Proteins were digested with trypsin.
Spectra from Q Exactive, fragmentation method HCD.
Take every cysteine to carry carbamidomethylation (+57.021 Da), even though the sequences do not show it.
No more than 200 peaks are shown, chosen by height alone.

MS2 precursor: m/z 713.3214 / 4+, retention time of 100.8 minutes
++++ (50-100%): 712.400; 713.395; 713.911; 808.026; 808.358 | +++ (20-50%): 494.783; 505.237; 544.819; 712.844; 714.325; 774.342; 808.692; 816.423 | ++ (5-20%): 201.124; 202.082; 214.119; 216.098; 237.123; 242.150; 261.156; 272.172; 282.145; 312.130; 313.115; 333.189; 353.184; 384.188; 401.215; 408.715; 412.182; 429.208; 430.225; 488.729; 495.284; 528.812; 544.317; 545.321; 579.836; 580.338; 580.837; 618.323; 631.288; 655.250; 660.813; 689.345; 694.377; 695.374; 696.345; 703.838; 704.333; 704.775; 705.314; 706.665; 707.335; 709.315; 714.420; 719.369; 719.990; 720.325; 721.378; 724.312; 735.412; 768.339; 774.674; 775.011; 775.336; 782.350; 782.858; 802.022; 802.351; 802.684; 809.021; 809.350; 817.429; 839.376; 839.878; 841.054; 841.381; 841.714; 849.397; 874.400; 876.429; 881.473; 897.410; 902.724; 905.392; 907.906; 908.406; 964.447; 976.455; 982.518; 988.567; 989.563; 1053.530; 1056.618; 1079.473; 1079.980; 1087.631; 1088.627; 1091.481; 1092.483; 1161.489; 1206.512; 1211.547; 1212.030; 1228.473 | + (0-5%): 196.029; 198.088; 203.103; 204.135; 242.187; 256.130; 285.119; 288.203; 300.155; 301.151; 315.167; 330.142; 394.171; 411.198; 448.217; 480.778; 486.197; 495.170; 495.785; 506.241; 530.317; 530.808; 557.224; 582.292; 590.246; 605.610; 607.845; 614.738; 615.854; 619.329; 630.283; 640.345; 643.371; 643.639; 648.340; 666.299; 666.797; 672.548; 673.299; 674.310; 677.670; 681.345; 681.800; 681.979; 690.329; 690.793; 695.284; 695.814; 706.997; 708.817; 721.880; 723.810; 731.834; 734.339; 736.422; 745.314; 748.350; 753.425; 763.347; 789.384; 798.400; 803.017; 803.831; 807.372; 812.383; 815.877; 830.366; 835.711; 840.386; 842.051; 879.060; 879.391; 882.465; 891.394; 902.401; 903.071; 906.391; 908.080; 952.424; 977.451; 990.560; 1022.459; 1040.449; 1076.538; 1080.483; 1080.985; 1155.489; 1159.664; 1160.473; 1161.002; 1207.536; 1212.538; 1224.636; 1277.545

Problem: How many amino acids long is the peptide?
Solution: The peptide has 27 residues.

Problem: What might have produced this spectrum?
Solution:
1. GASNVTYDDIHNTGKAN(+0.98)DCPTIGDSAR (confidence 95%)

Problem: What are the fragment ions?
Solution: 808.358 [y22^3 M+1], 808.026 [y22^3], 808.692 [y22^3 M+2], 505.237 [y5], 816.423 [y8], 774.342 [y21^3], 809.021 [y22^3 M+3], 908.406 [y17^2 M+1], 774.674 [y21^3 M+1], 841.381 [y23^3 M+1], 907.906 [y17^2], 618.323 [y6], 839.376 [y16^2], 1091.481 [y10], 333.189 [y3], 841.714 [y23^3 M+2], 976.455 [y9], 775.011 [y21^3 M+2], 841.054 [y23^3], 408.715 [y8^2], 412.182 [b5-NH3], 817.429 [y8 M+1], 839.878 [y16^2 M+1], 1079.473 [y20^2], 1211.547 [y22^2], 720.325 [y20^3 M+1], 782.350 [y15^2], 1079.980 [y20^2 M+1], 429.208 [b5], 719.990 [y20^3], 312.130 [b4-H2O], 401.215 [a5], 719.369 [y7], 216.098 [b3], 313.115 [b4-NH3], 488.729 [y9^2], 1206.512 [y11], 964.447 [y18^2], 1092.483 [y10 M+1], 782.858 [y15^2 M+1], 1161.002 [y21^2], 1277.545 [y12], 908.080 [y25^3], 330.142 [b4], 630.283 [y12-H2O^2], 842.051 [y23^3 M+3], 605.610 [y17^3], 977.451 [y9 M+1], 840.386 [y16^2 M+2], 1080.483 [y20^2 M+2], 506.241 [y5 M+1], 879.060 [y24^3], 411.198 [b5-H2O], 315.167 [int(NVT)], 301.151 [y6-NH3^2], 448.217 [y4], 879.391 [y24^3 M+1], 708.817 [prec-H2O^4], 1080.985 [y20^2 M+3], 619.329 [y6 M+1], 495.170 [int(TYDD)], 198.088 [b3-H2O], 731.834 [y14^2], 830.366 [y16-H2O^2], 798.400 [y8-H2O], 1155.489 [b11-H2O]

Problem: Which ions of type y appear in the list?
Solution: y3, y4, y5, y6, y7, y8, y9, y10, y11, y12, y14, y15, y16, y17, y18, y20, y21, y22, y23, y24 and y25.

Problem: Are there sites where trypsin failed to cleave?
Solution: 1, on the C-terminal side of K15.